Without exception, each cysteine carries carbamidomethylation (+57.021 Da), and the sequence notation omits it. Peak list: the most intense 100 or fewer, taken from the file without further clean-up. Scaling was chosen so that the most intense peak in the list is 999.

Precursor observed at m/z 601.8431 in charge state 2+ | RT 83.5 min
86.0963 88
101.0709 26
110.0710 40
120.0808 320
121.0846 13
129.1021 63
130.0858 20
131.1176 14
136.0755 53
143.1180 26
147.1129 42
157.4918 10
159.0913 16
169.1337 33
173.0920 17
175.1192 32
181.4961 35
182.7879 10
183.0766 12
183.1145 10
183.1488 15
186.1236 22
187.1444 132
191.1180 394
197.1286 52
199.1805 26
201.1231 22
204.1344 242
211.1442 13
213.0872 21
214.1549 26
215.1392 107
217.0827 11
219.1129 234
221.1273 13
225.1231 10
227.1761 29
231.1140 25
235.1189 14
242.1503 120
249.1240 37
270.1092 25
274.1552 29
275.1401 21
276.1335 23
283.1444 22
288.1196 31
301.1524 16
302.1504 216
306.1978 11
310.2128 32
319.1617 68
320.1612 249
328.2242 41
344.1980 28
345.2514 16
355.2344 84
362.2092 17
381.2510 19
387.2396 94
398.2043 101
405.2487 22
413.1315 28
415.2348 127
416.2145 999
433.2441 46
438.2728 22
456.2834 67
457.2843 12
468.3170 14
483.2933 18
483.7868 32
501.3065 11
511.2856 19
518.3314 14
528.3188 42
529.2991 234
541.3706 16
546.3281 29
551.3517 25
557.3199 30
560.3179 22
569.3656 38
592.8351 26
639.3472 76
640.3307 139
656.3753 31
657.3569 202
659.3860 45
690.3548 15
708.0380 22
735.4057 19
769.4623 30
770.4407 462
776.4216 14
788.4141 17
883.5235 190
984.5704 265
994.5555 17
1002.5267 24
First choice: AFTLLQIPDGK [99%]
Molecular formula: C56H91N13O16
Intensity explained: 86%
Bonds covered: 9 of 10
From protein: Digestive organ expansion factor-like protein (TGME49_270960, S8EYG2)
Position in protein: 1228-1238
Measured neutral mass: 1201.672 Da
Order not fixed by the main ion series: A1-F2
Marked peaks: [(416.2145, "y4"), (770.4407, "y7"), (191.1180, "a2"), (120.0808, "F immonium"), (984.5704, "y9"), (320.1612, "b3"), (204.1344, "y2"), (219.1129, "b2"), (529.2991, "y5"), (302.1504, "b3-H2O"), (657.3569, "y6"), (883.5235, "y8"), (640.3307, "y6-NH3"), (187.1444, "internal TL-CO"), (415.2348, "b4-H2O"), (242.1503, "internal LQ"), (215.1392, "internal TL"), (398.2043, "y4-H2O"), (86.0963, "L/I immonium"), (355.2344, "internal LLQ"), (639.3472, "y6-H2O"), (319.1617, "y3"), (456.2834, "internal TLLQ"), (129.1021, "y1-H2O"), (197.1286, "internal TL-H2O"), (433.2441, "b4"), (147.1129, "y1"), (528.3188, "b5-H2O"), (328.2242, "internal TLL"), (249.1240, "internal FT"), (483.7868, "y9-H2O^2+"), (310.2128, "internal TLL-H2O"), (656.3753, "b6-H2O"), (557.3199, "y10-H2O^2+"), (769.4623, "b7-H2O"), (546.3281, "b5"), (227.1761, "internal LL"), (344.1980, "internal FTL-H2O"), (214.1549, "internal LQ-CO"), (592.8351, "p-H2O^2+"), (101.0709, "Q immonium"), (199.1805, "internal LL-CO"), (270.1092, "internal PDG"), (231.1140, "internal FT-H2O"), (186.1236, "y2-H2O"), (405.2487, "a4"), (213.0872, "internal PD"), (130.0858, "y1-NH3"), (511.2856, "y5-H2O"), (362.2092, "internal FTL"), (301.1524, "y3-H2O"), (183.1488, "internal IP-CO"), (518.3314, "a5"), (468.3170, "internal LLQI"), (121.0846, "F immonium M+1"), (221.1273, "internal FT-CO"), (211.1442, "internal IP"), (457.2843, "internal TLLQ M+1")]

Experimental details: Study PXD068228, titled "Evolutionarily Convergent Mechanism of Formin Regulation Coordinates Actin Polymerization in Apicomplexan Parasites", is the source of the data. Sample source (organism): Toxoplasma gondii ME49. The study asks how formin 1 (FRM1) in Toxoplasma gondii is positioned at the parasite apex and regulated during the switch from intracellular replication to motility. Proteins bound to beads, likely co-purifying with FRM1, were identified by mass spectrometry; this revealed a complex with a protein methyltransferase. Experimental condition: strain: ME49; extract: in-gel tryptic digest. The peptides come from proteins digested with trypsin. Data acquired on Orbitrap Eclipse.